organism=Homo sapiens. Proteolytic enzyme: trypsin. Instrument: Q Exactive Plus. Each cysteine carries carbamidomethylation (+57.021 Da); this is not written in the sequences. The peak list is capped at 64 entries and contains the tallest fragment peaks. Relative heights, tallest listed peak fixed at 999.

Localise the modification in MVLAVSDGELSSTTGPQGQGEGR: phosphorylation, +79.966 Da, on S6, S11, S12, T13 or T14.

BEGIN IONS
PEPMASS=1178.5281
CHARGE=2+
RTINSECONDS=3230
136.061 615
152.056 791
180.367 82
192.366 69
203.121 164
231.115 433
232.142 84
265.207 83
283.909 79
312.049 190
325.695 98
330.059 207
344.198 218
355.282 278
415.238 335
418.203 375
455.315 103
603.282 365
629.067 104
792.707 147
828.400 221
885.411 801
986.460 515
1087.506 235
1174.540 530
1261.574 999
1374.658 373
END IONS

The residue carrying it is S6: MVLAVS(+79.97)DGELSSTTGPQGQGEGR. Modification at S6 explains y13 at 1261.574 and y14 at 1374.658; modification at S11 does not. The evidence from y12 at 1174.540, y13 at 1261.574 and y14 at 1374.658 fits S6 and not S12. There is a fit between y12 at 1174.540, y13 at 1261.574 and y14 at 1374.658 and S6, and none between y12 at 1174.540, y13 at 1261.574 and y14 at 1374.658 and T13.

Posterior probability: 0.99
Fragment assignments: 232.142 [y2] | 418.203 [y4] | 603.282 [y6] | 828.400 [y8] | 885.411 [y9] | 986.460 [y10] | 1087.506 [y11] | 1174.540 [y12] | 1261.574 [y13] | 1374.658 [y14] | 231.115 [b2] | 344.198 [b3] | 415.238 [b4] | 203.121 [a2]